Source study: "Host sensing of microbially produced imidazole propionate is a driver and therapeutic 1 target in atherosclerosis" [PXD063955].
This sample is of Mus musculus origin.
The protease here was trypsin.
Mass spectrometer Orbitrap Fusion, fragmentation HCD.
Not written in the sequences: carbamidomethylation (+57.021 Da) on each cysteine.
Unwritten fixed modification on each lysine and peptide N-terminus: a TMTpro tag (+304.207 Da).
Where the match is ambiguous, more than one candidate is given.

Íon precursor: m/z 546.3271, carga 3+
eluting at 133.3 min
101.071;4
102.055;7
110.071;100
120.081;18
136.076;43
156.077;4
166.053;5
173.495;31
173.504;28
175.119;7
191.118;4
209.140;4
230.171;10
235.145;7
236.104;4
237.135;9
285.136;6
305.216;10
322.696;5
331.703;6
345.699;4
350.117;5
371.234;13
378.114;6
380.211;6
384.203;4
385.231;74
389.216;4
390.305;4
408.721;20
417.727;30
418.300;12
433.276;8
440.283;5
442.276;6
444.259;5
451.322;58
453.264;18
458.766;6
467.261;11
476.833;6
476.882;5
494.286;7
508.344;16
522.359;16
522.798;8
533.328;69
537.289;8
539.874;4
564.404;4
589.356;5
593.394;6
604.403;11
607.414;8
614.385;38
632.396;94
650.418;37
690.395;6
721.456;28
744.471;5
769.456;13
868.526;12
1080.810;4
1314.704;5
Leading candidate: LDVHFAGAAK, 99%
Formula: C63[13C]14H123N15[15N]4O19 | Calculated mass: 1635.9594 Da | Error: +0.1 ppm | Explained intensity: 63% | Cleavages seen: 9 of 9 | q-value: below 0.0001 | Measured neutral mass: 1635.959 Da | Order not shown by the fragments: none
Interpreted peaks: y1 = 451.322 | y2 = 522.359 | y3 = 593.394 | y4 = 650.418 | y5 = 721.456 | y6 = 868.526 | b1 = 418.300 | b2 = 533.328 | b3 = 632.396 | b4 = 769.456 | b4^2 = 385.231 | b5^2 = 458.766 | b6^2 = 494.286 | b7^2 = 522.798 | b3-H2O = 614.385 | a1 = 390.305 | a3 = 604.403 | internal VH-CO = 209.140 | internal VH = 237.135 | internal HF = 285.136 | internal VHF = 384.203 | imm H = 110.071 | imm F = 120.081 | tag ion = 305.216